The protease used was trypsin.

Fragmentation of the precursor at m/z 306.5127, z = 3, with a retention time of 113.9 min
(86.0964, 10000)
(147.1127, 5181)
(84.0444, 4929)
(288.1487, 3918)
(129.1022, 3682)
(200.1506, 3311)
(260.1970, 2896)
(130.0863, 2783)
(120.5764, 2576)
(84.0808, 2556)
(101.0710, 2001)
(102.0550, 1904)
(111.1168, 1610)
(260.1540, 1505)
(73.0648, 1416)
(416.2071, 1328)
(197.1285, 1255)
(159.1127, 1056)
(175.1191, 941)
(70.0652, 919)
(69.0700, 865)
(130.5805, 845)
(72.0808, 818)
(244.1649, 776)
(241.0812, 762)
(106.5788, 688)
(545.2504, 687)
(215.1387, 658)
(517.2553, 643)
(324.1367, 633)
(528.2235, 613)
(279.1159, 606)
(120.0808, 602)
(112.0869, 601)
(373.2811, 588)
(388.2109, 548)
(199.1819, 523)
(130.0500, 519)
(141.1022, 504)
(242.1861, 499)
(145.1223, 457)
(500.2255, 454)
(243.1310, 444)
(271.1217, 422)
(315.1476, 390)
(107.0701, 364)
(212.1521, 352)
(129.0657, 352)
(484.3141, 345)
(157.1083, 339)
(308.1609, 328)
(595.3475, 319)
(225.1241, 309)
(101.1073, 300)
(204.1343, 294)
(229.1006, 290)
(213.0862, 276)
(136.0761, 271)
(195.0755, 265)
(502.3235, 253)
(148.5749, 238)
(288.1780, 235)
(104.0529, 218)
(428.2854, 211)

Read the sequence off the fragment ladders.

The precursor is at m/z 306.5127, its charge is 3+, and its neutral mass is 916.516 Da.

Here is the y series, read from the C-terminus and starting from water plus a proton (19.018):
y1 147.1127: +128.0949 = K
y2 260.1970: +113.0843 = L/I
y3 373.2811: +113.0841 = L/I
y4 502.3235: +129.0424 = E
Last y ion to MH+: 415.20 = unidentified residues

b series, reading in from the N-terminus, initial value a proton (1.007):
b2 288.1487: +287.1414 = a gap (could be M + R, or T + W, in either order)
b3 416.2071: +128.0584 = Q
b4 545.2504: +129.0433 = E
Final b -> MH+ less water: 354.26 = unidentified residues

The steps fix <gap 287.1414>QELLK, where a mass stands for residues that they leave open. I and L are not distinguished.

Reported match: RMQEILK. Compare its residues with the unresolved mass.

The gap of 287.1414 is RM, calculated 287.142.
Its calculated mass is 916.516 Da, and the precursor gives 916.516.

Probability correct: 0.99
Peak identities: 84.04 = imm(E-H2O) | 84.08 = imm(K-NH3) | 86.10 = imm(L/I) | 101.07 = imm(Q) | 101.11 = imm(K) | 102.06 = imm(E) | 104.05 = imm(M) | 112.09 = imm(R-NH3) | 129.10 = y1-H2O | 130.09 = y1-NH3 | 147.11 = y1 | 242.19 = y2-H2O | 260.15 = a2 | 260.20 = y2 | 271.12 = b2-NH3 | 288.15 = b2 | 373.28 = y3 | 388.21 = a3 | 416.21 = b3 | 484.31 = y4-H2O | 502.32 = y4 | 517.26 = a4 | 528.22 = b4-NH3 | 545.25 = b4